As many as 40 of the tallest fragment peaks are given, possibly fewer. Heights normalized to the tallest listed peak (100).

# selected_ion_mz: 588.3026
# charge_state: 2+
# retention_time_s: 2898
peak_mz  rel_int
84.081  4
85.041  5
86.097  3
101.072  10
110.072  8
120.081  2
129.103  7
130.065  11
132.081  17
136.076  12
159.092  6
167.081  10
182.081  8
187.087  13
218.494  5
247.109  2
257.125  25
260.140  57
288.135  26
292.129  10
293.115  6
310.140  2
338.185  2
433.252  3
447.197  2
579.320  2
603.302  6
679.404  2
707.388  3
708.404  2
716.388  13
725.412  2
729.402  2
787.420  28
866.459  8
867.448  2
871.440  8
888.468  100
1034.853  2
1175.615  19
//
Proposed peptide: TWTALRHQY (prob. 99%)
Modifications: none | Theoretical neutral mass: 1174.5883 Da | Mass error: +2.0 ppm | Cleavages seen: 7 of 8 | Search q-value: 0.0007 | Protein: Breast cancer anti-estrogen resistance protein 3 (BCAR3, O75815) | Residues: 665-673 | Protein's organism: Homo sapiens | Neutral mass: 1174.591 Da
Fragment annotation: 86.097: imm. L/I | 101.072: imm. Q | 110.072: imm. H | 136.076: imm. Y | 159.092: imm. W | 182.081: y1+ | 260.140: a2+ | 288.135: b2+ | 292.129: y2-H2O+ | 293.115: y2-NH3+ | 310.140: y2+ | 447.197: y3+ | 603.302: y4+ | 716.388: y5+ | 729.402: b6+ | 787.420: y6+ | 866.459: b7+ | 871.440: y7-NH3+ | 888.468: y7+

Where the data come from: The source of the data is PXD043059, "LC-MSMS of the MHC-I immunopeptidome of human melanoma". The sample was sourced from Homo sapiens. The sample: extract: MHC class I immunoprecipitated peptides. The peptides were analyzed without enzymatic digestion. Data were collected on orbitrap.